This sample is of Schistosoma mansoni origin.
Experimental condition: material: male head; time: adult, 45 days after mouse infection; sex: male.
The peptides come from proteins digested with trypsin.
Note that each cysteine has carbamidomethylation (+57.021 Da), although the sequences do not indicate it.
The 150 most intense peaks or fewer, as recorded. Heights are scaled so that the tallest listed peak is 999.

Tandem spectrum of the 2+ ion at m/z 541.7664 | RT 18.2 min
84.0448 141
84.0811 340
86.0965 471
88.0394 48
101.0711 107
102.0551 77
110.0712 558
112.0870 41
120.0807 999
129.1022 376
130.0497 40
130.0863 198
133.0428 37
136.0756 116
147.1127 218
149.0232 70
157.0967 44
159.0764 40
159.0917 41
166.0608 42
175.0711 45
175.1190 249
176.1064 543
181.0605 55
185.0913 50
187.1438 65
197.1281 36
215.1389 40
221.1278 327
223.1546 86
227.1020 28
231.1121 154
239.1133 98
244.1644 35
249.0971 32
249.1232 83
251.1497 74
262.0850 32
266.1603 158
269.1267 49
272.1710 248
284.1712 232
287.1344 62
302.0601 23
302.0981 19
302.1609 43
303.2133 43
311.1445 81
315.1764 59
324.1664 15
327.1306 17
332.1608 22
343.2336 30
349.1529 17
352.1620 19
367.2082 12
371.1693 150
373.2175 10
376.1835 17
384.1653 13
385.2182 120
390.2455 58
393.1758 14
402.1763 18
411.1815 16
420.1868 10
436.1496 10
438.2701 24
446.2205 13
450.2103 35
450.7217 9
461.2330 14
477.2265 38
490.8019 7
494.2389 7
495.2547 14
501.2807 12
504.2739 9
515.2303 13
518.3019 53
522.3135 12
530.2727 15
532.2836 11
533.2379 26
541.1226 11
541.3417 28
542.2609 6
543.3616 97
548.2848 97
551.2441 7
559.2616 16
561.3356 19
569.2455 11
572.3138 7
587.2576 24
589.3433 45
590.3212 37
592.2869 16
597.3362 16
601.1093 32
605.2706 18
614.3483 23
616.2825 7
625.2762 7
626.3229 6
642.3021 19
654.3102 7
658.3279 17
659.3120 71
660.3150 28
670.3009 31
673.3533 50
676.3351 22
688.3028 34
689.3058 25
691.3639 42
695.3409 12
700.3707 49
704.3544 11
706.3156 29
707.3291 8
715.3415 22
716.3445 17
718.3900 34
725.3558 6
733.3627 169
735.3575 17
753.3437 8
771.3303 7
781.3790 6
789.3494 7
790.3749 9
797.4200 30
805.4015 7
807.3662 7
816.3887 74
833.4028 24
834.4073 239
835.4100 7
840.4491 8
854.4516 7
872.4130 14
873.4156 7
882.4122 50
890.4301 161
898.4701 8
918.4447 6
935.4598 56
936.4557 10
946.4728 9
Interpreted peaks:
ion	m/z
y1	147.1127
y2	284.1712
y3	385.2182
y4	548.2848
y5	676.3351
y6	733.3627
y7	834.4073
y8	935.4598
b2	249.1232
y1-H2O	129.1022
y1-NH3	130.0863
y2-H2O	266.1603
y3-H2O	367.2082
y4-H2O	530.2727
y5-H2O	658.3279
y5-NH3	659.3120
y6-H2O	715.3415
y7-H2O	816.3887
y8-NH3	918.4447
b2-H2O	231.1121
b3-H2O	332.1608
a2	221.1278
int. TG	159.0764
int. TH	239.1133
int. TGQ-H2O	269.1267
int. TGQ	287.1344
int. GQY	349.1529
int. YTH-H2O	384.1653
int. QYT	393.1758
int. YTH	402.1763
Q-NH3 immonium	84.0448
K-NH3 immonium	84.0811
Q immonium	101.0711
H immonium	110.0712
F immonium	120.0807
Y immonium	136.0756
y5-NH3 iso1	660.3150
y6-H2O iso1	716.3445
y7 iso1	835.4100
y8 iso1	936.4557
Putative peptide: FTTGQYTHK - 0.99
PTMs: none
Chemical formula: C49H71N13O15
Calculated mass: 1081.5193 Da
Mass error: -0.9 ppm
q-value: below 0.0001
Taxon: Schistosoma mansoni
Precursor neutral mass: 1081.518 Da
Order taken from the database: none